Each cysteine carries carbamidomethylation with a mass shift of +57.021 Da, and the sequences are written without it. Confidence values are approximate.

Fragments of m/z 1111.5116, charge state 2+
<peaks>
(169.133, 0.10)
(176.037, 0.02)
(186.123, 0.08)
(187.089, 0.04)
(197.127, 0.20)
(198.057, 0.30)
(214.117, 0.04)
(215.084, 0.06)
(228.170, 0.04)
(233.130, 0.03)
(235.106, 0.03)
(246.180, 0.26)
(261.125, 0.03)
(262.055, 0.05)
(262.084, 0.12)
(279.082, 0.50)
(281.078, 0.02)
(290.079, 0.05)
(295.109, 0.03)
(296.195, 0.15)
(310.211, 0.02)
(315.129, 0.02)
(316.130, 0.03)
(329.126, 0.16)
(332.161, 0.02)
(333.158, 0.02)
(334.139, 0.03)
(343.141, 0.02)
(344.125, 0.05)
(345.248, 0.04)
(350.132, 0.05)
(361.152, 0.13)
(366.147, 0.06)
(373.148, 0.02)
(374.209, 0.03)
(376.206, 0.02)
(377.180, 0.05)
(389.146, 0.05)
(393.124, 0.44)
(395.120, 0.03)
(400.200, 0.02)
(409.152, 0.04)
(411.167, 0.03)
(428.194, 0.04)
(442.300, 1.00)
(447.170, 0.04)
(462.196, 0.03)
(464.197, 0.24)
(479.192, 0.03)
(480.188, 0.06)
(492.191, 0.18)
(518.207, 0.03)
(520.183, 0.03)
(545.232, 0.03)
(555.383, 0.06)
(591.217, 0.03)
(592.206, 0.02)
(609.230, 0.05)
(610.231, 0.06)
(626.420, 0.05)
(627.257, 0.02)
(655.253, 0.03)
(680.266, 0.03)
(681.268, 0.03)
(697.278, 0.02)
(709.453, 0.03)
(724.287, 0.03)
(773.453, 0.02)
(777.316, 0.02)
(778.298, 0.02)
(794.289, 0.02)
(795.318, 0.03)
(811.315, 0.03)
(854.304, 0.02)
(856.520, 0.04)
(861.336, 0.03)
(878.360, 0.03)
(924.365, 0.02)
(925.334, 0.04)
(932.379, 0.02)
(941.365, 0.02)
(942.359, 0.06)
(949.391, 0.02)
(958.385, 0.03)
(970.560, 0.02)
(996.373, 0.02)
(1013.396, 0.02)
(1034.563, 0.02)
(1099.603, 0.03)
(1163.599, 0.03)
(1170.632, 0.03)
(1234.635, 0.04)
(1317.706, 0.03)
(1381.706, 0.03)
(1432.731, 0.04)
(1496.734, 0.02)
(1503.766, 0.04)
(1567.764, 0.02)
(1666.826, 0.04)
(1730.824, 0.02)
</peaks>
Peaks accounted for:
246.180	y2 +VK
345.248	y3 +V
442.300	y4 +P
555.383	y5 +I
626.420	y6 +A
773.453	y7 +M[+15.9949]
1034.563	y9 +NF
1163.599	y10 +E
1234.635	y11 +A
1381.706	y12 +F
1496.734	y13 +D
1567.764	y14 +A
1730.824	y15 +Y
279.082	b2 +MM[+15.9949]
393.124	b3 +N
492.191	b4 +V
655.253	b5 +Y
228.170	y2-18
709.453	y7-64
856.520	y8-64
970.560	y9-64
1099.603	y10-64
1317.706	y12-64
1432.731	y13-64
1503.766	y14-64
1666.826	y15-64
215.084	b2-64
329.126	b3-64
428.194	b4-64
777.316	b7-64
464.197	a4
627.257	a5
169.133	PV-28 internal
186.123	NV-28 internal
197.127	PV internal
214.117	NV internal
235.106	YA internal
262.084	M[+15.9949]N internal
295.109	FM[+15.9949] internal
296.195	PVV internal
310.211	IPV internal
315.129	AEN internal
332.161	M[+15.9949]AI internal
334.139	ADF internal
350.132	YAD internal
361.152	M[+15.9949]NV internal
366.147	FM[+15.9949]A internal
377.180	NVY internal
409.152	NFM[+15.9949] internal
462.196	FAEN internal
480.188	NFM[+15.9949]A internal
Putative IDs:
1. MM[+15.9949]NVYADFAENFM[+15.9949]AIPVVK (confidence 60%)
2. M[+15.9949]MNVYADFAENFM[+15.9949]AIPVVK (confidence 40%)
Localization is not certain.
Species: Flavobacterium johnsoniae | Measured neutral mass: 2221.009 Da

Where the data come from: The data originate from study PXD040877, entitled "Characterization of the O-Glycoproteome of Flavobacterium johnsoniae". The sample is from Flavobacterium johnsoniae UW101. Sample details: strain: UW101; material: soluble fraction; extract: SDS-PAGE gel bands, trypsin digest. Proteins were cut into peptides with trypsin. Recorded on Orbitrap Fusion Lumos.